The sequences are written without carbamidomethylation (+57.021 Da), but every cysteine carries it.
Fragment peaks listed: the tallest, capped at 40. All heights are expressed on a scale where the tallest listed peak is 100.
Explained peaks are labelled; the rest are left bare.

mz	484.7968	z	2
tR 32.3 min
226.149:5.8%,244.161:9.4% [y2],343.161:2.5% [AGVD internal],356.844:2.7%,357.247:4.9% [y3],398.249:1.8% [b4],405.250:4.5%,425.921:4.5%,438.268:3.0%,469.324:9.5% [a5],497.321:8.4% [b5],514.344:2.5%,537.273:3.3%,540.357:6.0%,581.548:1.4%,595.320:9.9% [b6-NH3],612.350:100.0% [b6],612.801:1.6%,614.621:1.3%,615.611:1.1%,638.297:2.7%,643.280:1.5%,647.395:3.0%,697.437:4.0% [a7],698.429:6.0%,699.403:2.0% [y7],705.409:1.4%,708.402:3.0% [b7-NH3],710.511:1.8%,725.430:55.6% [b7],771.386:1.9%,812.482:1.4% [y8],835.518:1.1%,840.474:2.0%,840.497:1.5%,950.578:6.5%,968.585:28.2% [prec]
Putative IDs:
- RIAGVDIPK [very strong]
Calculated monoisotopic mass: 967.5815 Da; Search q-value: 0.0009; Protein match: Small ribosomal subunit protein uS13 (rpsM, A5FN18); Position in protein: 3-11; Precursor neutral mass: 967.579 Da; Residues the ladder does not order: A3-G4, P8-K9

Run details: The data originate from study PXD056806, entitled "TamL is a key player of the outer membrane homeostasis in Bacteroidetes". Organism of origin: Flavobacterium johnsoniae. Sample details: medium: CYE medium. Digest: trypsin. Instrument: timsTOF Pro.